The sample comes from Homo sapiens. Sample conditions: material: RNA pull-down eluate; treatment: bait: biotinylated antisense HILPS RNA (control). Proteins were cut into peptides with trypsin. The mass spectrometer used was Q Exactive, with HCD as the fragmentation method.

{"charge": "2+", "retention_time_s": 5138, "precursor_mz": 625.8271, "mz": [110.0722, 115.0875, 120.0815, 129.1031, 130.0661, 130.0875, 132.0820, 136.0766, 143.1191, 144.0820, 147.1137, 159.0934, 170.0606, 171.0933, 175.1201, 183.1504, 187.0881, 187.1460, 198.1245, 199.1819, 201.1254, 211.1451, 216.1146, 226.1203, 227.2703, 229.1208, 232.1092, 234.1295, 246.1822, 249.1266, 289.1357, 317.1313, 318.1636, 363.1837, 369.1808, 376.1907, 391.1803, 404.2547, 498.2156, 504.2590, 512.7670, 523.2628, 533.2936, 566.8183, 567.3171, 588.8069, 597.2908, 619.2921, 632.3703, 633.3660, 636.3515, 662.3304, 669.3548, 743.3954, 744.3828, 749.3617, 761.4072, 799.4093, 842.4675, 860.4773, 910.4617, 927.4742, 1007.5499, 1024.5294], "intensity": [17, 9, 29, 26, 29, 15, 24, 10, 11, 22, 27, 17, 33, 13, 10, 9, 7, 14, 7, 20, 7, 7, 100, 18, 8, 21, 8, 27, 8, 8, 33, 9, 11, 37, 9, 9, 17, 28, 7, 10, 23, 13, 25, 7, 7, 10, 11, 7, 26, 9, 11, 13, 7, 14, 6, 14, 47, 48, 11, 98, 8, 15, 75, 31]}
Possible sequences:
  [+57.0215]-WFVEVEGTVK (very likely, 85%)
  another sequence or form (long shot, 15%)
PTMs: carbamidomethylation on the N-terminus; Chemical formula: C59H87N13O17; Precursor error: +4.3 ppm; Explained intensity: 51%; Backbone bonds with an ion: 8 of 9; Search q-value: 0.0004; Stretches of unproven order: G7-T8
Identified fragments: y1 at 147.11, y2 at 246.18, y4 at 404.25, y5 at 533.29, y6 at 632.37, y7 at 761.41, y8 at 860.48, y9 at 1007.55, b2 at 391.18, b4 at 619.29, y1-18 at 129.10, y1-17 at 130.09, y7-18 at 743.40, y7-17 at 744.38, y8-18 at 842.47, a1 at 216.11, a2 at 363.18, internal-TV at 201.13, internal-VE at 229.12, internal-FVE at 376.19, imm. F at 120.08, imm. W at 159.09